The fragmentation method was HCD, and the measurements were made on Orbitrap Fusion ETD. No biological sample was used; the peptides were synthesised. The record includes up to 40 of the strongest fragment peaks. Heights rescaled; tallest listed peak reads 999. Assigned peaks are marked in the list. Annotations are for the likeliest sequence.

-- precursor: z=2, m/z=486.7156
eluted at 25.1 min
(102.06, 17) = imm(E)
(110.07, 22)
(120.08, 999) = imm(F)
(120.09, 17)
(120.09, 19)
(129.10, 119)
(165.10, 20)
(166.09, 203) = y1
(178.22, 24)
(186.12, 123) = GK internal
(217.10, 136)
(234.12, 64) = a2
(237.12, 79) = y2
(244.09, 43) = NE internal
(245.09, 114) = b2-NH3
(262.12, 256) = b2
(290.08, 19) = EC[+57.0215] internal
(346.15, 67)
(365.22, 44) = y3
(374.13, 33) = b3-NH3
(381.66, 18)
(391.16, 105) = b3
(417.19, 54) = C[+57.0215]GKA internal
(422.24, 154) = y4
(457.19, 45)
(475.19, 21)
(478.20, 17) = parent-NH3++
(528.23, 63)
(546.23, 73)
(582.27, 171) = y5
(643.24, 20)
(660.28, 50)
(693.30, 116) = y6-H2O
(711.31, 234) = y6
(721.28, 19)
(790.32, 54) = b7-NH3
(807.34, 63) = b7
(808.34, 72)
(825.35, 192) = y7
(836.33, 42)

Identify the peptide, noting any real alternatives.
- FNEC[+57.0215]GKAF - 99%

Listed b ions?
b2, b3 and b7.

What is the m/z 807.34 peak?
The peak at m/z 807.34 is the ion b7, which here means the first 7 residues (FNECGKA), charge 1+.

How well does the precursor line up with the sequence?
m/z (calc) = 486.7158; error = -0.5 ppm.

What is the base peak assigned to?
The ion imm(F) accounts for m/z 120.08: the immonium ion of phenylalanine.